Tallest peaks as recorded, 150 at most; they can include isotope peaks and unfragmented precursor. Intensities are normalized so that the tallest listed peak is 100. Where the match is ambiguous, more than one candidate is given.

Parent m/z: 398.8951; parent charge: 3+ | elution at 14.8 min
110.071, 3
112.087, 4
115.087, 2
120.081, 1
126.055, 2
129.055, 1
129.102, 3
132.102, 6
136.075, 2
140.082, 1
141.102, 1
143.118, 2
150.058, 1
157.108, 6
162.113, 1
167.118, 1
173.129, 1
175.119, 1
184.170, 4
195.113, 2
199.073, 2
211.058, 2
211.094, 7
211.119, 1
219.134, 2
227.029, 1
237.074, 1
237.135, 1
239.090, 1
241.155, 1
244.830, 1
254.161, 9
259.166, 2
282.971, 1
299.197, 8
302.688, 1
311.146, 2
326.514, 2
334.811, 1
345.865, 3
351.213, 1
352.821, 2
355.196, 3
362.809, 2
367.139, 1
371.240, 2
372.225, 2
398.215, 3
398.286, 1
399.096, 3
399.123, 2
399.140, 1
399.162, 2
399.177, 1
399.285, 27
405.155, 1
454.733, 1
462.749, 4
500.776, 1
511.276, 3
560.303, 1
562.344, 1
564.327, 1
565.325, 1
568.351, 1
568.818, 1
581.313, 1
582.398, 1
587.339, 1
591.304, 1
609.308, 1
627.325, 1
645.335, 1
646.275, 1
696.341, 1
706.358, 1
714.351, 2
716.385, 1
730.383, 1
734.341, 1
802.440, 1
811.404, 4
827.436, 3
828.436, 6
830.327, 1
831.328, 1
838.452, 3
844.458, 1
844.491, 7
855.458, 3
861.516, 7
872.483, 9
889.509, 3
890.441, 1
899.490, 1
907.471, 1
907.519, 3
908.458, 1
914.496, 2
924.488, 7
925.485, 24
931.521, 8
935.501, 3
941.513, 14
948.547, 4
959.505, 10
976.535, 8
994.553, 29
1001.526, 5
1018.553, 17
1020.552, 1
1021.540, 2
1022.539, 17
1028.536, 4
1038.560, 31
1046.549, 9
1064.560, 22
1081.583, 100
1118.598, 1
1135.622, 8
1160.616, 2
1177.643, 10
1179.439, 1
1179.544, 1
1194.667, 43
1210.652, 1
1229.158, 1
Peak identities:
imm R-NH3	112.087
y1	132.102
y2	219.134
b2-NH3	237.135
b2	254.161
b5(2+)	302.688
b3	351.213
b6-NH3(2+)	372.225
y8-NH3(2+)	462.749
y9-NH3(2+)	511.276
b5-NH3	587.339
y5	591.304
y6-NH3	730.383
y7-NH3	827.436
y7	844.458
a7	861.516
b7-NH3	872.483
b7	889.509
y8-NH3	924.488
y8	941.513
a8	948.547
b8-NH3	959.505
b8	976.535
y9-H2O	1020.552
y9-NH3	1021.540
y9	1038.560
b9-NH3	1046.549
precursor	1194.667
Leading candidate: RPPPRRESSL
Confidence: 0.99
Modified residues: none; Molecular formula: C50H87N19O15; Error: +0.5 ppm; Intensity explained: 31%; Protein match: SH3 and PX domain-containing protein 2A (SH3PXD2A, Q5TCZ1); Stretches of unproven order: P4-R5, R6-E7

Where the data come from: This sample is of Homo sapiens origin. No protease digestion was performed before the peptides were measured. Source instrument: orbitrap.